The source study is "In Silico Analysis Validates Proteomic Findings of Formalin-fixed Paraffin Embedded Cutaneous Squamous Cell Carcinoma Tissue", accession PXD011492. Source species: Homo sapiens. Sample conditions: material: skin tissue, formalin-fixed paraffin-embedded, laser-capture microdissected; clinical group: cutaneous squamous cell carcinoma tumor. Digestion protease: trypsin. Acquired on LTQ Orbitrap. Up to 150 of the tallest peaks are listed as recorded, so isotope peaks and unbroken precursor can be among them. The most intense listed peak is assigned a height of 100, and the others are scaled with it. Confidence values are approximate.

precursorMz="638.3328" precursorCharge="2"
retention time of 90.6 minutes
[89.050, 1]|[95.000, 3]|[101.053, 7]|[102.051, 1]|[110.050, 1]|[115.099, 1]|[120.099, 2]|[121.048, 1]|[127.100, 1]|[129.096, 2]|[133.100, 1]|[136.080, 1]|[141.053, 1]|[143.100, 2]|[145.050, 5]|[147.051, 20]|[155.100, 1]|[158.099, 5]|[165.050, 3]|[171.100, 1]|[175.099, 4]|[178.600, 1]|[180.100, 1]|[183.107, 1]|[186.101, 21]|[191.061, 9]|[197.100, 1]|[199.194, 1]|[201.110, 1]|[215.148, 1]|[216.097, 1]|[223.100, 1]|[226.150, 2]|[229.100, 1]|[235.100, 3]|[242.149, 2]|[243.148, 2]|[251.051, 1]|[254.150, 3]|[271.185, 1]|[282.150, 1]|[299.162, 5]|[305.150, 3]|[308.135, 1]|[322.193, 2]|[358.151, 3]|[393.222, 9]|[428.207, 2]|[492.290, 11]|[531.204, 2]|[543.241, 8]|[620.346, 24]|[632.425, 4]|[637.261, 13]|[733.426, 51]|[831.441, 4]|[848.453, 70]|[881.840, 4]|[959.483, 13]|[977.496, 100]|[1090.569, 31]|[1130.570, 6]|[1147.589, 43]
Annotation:
ion	m/z
y2	322.19
y3	393.22
y4	492.29
y5	620.35
y6	733.43
y7	848.45
y8	977.50
y9	1090.57
y10	1147.59
b4	428.21
b5	543.24
y7-NH3	831.44
y8-H2O	959.48
y10-NH3	1130.57
internal LQ	242.15
Ranking:
* [Carbamidomethyl]-AGLEDLQVAFR 75%
* none of these 25%